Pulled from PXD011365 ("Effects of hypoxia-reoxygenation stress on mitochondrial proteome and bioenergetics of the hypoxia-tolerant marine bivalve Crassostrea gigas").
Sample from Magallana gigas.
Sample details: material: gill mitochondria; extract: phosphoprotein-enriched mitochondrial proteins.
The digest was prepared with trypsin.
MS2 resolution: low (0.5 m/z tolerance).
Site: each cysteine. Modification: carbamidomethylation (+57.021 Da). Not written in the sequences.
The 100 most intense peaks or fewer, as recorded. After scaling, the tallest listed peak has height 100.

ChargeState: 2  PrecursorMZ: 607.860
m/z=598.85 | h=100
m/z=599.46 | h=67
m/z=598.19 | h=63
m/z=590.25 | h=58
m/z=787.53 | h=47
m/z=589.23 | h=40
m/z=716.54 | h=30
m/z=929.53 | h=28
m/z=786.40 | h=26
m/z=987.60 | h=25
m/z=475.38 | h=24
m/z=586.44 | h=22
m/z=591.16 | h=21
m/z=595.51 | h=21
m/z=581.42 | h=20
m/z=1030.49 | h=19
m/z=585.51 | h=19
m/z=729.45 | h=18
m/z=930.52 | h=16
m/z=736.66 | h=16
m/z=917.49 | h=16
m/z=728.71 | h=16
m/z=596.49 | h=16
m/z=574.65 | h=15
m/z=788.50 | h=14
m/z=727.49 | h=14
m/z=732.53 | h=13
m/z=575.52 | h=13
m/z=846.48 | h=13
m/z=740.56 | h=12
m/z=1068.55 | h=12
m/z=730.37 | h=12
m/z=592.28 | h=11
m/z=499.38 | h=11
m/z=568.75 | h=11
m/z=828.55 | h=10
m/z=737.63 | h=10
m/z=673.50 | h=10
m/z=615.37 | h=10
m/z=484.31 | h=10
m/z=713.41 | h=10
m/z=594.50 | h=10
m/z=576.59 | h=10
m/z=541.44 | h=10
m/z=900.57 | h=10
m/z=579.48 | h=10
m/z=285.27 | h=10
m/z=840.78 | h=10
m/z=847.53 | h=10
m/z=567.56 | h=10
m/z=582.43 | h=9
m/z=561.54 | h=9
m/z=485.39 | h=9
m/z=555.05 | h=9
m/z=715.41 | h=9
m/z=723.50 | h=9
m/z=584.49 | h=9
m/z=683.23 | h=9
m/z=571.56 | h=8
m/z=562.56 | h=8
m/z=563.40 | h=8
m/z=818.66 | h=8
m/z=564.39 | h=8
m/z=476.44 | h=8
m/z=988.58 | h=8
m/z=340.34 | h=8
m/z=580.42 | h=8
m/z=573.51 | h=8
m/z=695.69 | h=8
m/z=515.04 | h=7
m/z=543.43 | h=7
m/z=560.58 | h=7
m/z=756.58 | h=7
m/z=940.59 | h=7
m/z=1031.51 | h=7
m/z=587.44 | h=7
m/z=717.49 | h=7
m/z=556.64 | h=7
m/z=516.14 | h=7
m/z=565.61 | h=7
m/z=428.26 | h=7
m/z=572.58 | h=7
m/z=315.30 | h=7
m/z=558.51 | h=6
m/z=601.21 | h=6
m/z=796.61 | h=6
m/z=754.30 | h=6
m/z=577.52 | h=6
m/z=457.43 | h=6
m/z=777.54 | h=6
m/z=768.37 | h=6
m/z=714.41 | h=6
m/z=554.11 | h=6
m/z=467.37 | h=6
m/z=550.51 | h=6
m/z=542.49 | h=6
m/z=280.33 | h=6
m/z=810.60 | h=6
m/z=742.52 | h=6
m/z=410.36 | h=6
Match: INSLALQSIQK
Confidence: 99%
Calculated mass: 1213.7030 Da
Intensity explained: 26%
Bonds covered: 7 of 10
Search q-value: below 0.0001
Matched peaks: 315.30 b3, 410.36 b4-H2O, 428.26 b4, 457.43 y4-H2O, 475.38 y4, 476.44 y4 13C, 499.38 b5, 594.50 b6-H2O, 598.85 parent-H2O(2+), 716.54 y6, 717.49 y6 13C, 723.50 b7-NH3, 740.56 b7, 787.53 y7, 788.50 y7 13C, 810.60 b8-NH3, 900.57 y8, 940.59 b9, 987.60 y9, 988.58 y9 13C, 1068.55 b10